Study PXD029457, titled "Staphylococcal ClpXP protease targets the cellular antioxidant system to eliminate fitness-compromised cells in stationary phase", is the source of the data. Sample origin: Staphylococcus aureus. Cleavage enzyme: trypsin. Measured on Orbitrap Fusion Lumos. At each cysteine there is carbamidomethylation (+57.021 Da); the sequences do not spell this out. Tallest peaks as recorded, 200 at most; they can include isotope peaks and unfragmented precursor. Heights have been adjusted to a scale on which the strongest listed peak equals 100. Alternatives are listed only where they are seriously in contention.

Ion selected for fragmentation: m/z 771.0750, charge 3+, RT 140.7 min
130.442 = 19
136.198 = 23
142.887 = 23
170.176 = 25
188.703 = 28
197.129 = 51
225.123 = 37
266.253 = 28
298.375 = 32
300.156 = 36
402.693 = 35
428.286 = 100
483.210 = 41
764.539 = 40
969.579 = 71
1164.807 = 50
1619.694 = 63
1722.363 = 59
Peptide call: (pyro)-QLEEYNQVELLADLELPLAK 60%
Interpreted peaks: a2 at 197.129, b2 at 225.123, internal LAD at 300.156, y4 at 428.286, b4 at 483.210, y9 at 969.579